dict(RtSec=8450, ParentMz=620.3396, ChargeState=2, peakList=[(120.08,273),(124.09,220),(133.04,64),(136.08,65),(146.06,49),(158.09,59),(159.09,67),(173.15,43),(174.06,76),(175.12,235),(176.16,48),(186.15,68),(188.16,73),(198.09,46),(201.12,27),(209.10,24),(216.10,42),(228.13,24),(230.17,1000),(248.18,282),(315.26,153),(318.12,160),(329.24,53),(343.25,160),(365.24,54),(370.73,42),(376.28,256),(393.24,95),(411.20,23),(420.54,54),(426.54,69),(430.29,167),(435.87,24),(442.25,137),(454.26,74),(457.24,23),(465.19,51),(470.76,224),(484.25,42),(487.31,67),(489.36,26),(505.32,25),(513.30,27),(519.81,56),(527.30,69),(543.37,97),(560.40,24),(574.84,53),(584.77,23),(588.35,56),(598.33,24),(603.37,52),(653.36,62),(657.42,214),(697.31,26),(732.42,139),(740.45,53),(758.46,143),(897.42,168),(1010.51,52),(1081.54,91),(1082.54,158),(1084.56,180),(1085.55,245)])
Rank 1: [+229.1629]-ISINTFC[+57.0215]R, probability 0.99
Elemental formula: C51[13C]4H91N14[15N]O15S; Theoretical neutral mass: 1238.6644 Da; Error: +0.2 ppm; Bonds covered: 6 of 7; Order taken from the database: F6-C7
Labelled peaks: 230.17 (whole tag), 120.08 (immonium F), 175.12 (y1), 657.42 (b4), 897.42 (y7), 430.29 (b2), 318.12 (y2-NH3), 343.25 (b1), 315.26 (a1), 758.46 (b5), 543.37 (b3), 133.04 (immonium C(cam)), 158.09 (y1-NH3), 740.45 (b5-H2O), 465.19 (y3-NH3), 697.31 (y5)

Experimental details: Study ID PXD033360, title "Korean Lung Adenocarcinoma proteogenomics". The sample was obtained from Homo sapiens. Conditions of this sample: material: lung tissue; clinical group: never-smoker lung adenocarcinoma without EGFR or ALK alteration; extract: tryptic peptides, high-pH reversed-phase fraction, global proteome; fraction: 17. Protease used: trypsin. Mass spectrometer Q Exactive, fragmentation HCD.